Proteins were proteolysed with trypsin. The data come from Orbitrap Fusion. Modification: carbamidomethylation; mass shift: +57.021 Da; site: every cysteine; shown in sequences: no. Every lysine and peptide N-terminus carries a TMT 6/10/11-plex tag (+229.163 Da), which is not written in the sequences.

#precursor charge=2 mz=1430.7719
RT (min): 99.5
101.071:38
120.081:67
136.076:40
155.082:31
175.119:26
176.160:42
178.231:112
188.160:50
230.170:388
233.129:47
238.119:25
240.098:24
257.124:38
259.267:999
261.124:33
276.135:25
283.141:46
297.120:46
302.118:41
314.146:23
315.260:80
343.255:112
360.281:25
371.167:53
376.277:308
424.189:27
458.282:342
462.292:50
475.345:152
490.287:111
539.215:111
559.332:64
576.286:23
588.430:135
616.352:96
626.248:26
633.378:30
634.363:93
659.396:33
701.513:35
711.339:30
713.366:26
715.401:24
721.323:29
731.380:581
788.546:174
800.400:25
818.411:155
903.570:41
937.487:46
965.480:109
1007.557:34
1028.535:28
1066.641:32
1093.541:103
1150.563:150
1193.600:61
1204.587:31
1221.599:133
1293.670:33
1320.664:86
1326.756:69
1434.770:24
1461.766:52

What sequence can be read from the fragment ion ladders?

In neutral form, the 2+ precursor at m/z 1430.7719 has a mass of 2859.529 Da.

y series, reading in from the C-terminus, initial value water plus a proton (19.018):
y1 376.277: +357.259 = K(+229.16)
y2 475.345: +99.068 = V
y3 588.430: +113.085 = L/I
y4 701.513: +113.083 = L/I
y5 788.546: +87.033 = S
y6 903.570: +115.024 = D
y7 1066.641: +163.071 = Y
y9 1326.756: +260.115 = a gap (could be L/I + M(+15.99), or P + Y, in either order)
Step from the final y ion to the whole peptide (MH+): 1533.78 = a gap, left open

b ladder (N-terminus first), start = proton (1.007):
b1 343.255: +342.248 = L/I with the terminal +229.16
b2 458.282: +115.027 = D
b3 559.332: +101.050 = T
b4 616.352: +57.020 = G
b5 731.380: +115.028 = perhaps D
b6 818.411: +87.031 = S
b7 965.480: +147.069 = F
b8 1093.541: +128.061 = Q
b9 1150.563: +57.022 = G
b10 1221.599: +71.036 = A
b11 1320.664: +99.065 = V

Between the cleavages of b 1320.664 and y 1326.756, by the precursor mass: 214.12 = a gap (could be L/I + T, in either order)

The steps fix LDTG[115.028 Da]SFQGAV[214.12 Da][260.115 Da]YDSLLVK, where a mass stands for residues that they leave open. L = Leu or Ile.

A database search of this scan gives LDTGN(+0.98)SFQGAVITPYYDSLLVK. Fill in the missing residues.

- N(+0.98): calculated 115.027, observed 115.028
- IT: calculated 214.132, observed 214.12
- PY: calculated 260.116, observed 260.115
Total: 2859.531 Da calculated, 2859.529 Da from the precursor.

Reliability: secure
Peak annotations:
m/z 101.071: imm. Q
m/z 120.081: imm. F
m/z 136.076: imm. Y
m/z 230.170: cleaved tag
m/z 233.129: internal PY-CO
m/z 257.124: internal QGA
m/z 261.124: internal PY
m/z 276.135: internal FQ
m/z 315.260: a1+
m/z 343.255: b1+
m/z 376.277: y1+
m/z 424.189: internal PYY
m/z 458.282: b2+
m/z 475.345: y2+
m/z 539.215: internal PYYD
m/z 559.332: b3+
m/z 588.430: y3+
m/z 616.352: b4+
m/z 626.248: internal PYYDS
m/z 701.513: y4+
m/z 713.366: b5-H2O+
m/z 731.380: b5+
m/z 788.546: y5+
m/z 800.400: b6-H2O+
m/z 818.411: b6+
m/z 903.570: y6+
m/z 937.487: a7+
m/z 965.480: b7+
m/z 1066.641: y7+
m/z 1093.541: b8+
m/z 1150.563: b9+
m/z 1193.600: a10+
m/z 1221.599: b10+
m/z 1320.664: b11+
m/z 1326.756: y9+